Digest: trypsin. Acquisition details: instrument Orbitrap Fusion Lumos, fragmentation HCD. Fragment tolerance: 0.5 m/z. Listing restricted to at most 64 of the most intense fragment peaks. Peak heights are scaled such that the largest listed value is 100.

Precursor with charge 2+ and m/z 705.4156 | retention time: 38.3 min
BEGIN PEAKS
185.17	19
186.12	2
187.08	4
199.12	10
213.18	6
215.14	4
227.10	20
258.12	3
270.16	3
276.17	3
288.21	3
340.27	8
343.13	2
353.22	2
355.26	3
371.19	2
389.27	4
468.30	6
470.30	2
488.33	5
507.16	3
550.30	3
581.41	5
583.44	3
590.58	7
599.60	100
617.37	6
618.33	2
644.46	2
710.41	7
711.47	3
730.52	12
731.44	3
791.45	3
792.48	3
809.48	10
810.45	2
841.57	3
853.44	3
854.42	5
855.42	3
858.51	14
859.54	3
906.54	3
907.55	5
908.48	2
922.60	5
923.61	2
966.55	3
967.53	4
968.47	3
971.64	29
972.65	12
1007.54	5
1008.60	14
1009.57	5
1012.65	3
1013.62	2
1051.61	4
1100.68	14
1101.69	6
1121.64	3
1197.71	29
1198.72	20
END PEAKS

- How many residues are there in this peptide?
  Peptide length = 12 residues.

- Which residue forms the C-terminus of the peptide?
  Lysine [K].

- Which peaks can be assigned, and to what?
  276.17: y2, 389.27: y3, 488.33: y4, 617.37: y5, 730.52: y6, 858.51: y7, 971.64: y8, 1100.68: y9, 1197.71: y10, 599.60: y10++, 213.18: b2, 922.60: b8, 258.12: y2-H2O, 371.19: y3-H2O, 470.30: y4-H2O, 841.57: y7-NH3, 185.17: a2, 618.33: y5 iso1, 731.44: y6 iso1, 859.54: y7 iso1, 923.61: b8 iso1, 972.65: y8 iso1, 1101.69: y9 iso1, 1198.72: y10 iso1

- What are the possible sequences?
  {"IVPELQLEVLEK": 0.99}

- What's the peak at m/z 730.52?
  The peak at m/z 730.52 is assigned to y6, which represents the last 6 residues (LEVLEK), charge 1+.

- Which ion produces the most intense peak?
  The peak at m/z 599.60 comes from y10++, that is, the last 10 residues (PELQLEVLEK), charge 2+.